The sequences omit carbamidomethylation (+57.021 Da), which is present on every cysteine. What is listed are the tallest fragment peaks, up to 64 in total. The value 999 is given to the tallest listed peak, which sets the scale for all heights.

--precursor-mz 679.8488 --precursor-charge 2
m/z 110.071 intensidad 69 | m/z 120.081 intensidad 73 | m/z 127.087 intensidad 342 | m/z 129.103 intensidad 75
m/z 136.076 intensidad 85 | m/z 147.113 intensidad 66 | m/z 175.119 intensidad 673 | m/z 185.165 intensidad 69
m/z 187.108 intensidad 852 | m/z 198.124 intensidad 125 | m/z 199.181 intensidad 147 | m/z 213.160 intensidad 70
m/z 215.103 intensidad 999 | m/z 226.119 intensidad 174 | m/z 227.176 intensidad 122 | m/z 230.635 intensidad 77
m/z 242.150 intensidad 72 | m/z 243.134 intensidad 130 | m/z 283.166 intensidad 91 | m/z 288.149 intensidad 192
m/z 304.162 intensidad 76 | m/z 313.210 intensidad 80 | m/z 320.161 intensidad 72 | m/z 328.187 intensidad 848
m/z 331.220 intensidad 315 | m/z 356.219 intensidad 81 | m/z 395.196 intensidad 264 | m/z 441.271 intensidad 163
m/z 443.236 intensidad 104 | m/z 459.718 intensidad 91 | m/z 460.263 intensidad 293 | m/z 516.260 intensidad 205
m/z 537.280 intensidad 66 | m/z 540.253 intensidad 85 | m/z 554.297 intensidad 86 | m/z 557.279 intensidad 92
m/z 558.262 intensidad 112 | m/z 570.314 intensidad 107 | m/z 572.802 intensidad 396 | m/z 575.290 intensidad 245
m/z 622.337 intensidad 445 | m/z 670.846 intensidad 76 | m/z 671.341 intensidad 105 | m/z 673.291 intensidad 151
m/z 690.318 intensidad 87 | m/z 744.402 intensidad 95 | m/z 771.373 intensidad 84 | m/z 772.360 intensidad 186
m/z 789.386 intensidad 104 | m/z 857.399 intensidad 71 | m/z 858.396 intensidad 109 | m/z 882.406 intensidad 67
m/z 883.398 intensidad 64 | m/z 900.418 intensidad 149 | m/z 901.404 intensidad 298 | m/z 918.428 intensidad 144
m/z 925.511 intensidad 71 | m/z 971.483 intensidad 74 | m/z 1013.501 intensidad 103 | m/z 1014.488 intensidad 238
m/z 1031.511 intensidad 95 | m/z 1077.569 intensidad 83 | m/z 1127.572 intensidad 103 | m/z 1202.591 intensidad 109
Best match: DVLLQ(+0.98)VDDERR
Chance of being right: 0.99
Runners-up: none in contention
Modified residues: deamidation on Q5; Monoisotopic mass: 1357.6838 Da; Explained intensity: 78%; Bond coverage: 10 of 10; Source protein: Myosin-9 (MYH9, P35579); Location: 1846-1856; Protein's organism: Homo sapiens; Measured neutral mass: 1357.683 Da
Peak assignments:
m/z 110.071 intensidad 69 <?> | m/z 120.081 intensidad 73 <?> | m/z 127.087 intensidad 342 <?> | m/z 129.103 intensidad 75 <?>
m/z 136.076 intensidad 85 <?> | m/z 147.113 intensidad 66 <?> | m/z 175.119 intensidad 673 <y1> | m/z 185.165 intensidad 69 <internal-VL-CO>
m/z 187.108 intensidad 852 <a2> | m/z 198.124 intensidad 125 <?> | m/z 199.181 intensidad 147 <internal-LL-CO> | m/z 213.160 intensidad 70 <internal-VL>
m/z 215.103 intensidad 999 <b2> | m/z 226.119 intensidad 174 <?> | m/z 227.176 intensidad 122 <internal-LL> | m/z 230.635 intensidad 77 <?>
m/z 242.150 intensidad 72 <?> | m/z 243.134 intensidad 130 <internal-LQ(+0.98)> | m/z 283.166 intensidad 91 <?> | m/z 288.149 intensidad 192 <?>
m/z 304.162 intensidad 76 <?> | m/z 313.210 intensidad 80 <y2-H2O> | m/z 320.161 intensidad 72 <?> | m/z 328.187 intensidad 848 <b3>
m/z 331.220 intensidad 315 <y2> | m/z 356.219 intensidad 81 <internal-LLQ(+0.98)> | m/z 395.196 intensidad 264 <y6²⁺> | m/z 441.271 intensidad 163 <b4>
m/z 443.236 intensidad 104 <y3-NH3> | m/z 459.718 intensidad 91 <y7²⁺> | m/z 460.263 intensidad 293 <y3> | m/z 516.260 intensidad 205 <y8²⁺>
m/z 537.280 intensidad 66 <?> | m/z 540.253 intensidad 85 <?> | m/z 554.297 intensidad 86 <?> | m/z 557.279 intensidad 92 <y4-H2O>
m/z 558.262 intensidad 112 <y4-NH3> | m/z 570.314 intensidad 107 <b5> | m/z 572.802 intensidad 396 <y9²⁺> | m/z 575.290 intensidad 245 <y4>
m/z 622.337 intensidad 445 <y10²⁺> | m/z 670.846 intensidad 76 <prec-H2O²⁺> | m/z 671.341 intensidad 105 <prec-NH3²⁺> | m/z 673.291 intensidad 151 <y5-NH3>
m/z 690.318 intensidad 87 <y5> | m/z 744.402 intensidad 95 <?> | m/z 771.373 intensidad 84 <y6-H2O> | m/z 772.360 intensidad 186 <y6-NH3>
m/z 789.386 intensidad 104 <y6> | m/z 857.399 intensidad 71 <?> | m/z 858.396 intensidad 109 <?> | m/z 882.406 intensidad 67 <b8-NH3>
m/z 883.398 intensidad 64 <?> | m/z 900.418 intensidad 149 <y7-H2O> | m/z 901.404 intensidad 298 <y7-NH3> | m/z 918.428 intensidad 144 <y7>
m/z 925.511 intensidad 71 <?> | m/z 971.483 intensidad 74 <?> | m/z 1013.501 intensidad 103 <y8-H2O> | m/z 1014.488 intensidad 238 <y8-NH3>
m/z 1031.511 intensidad 95 <y8> | m/z 1077.569 intensidad 83 <?> | m/z 1127.572 intensidad 103 <y9-NH3> | m/z 1202.591 intensidad 109 <?>

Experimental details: The sample was prepared from Homo sapiens. Sample details: clinical group: histologically normal; time: fetal; material: placenta; extract: basic reversed-phase peptide fractionation; method: basic reversed-phase fractionation, LTQ Orbitrap Elite; fraction: 11. Enzymatic digestion was performed using trypsin. MS2 fragmentation method: HCD.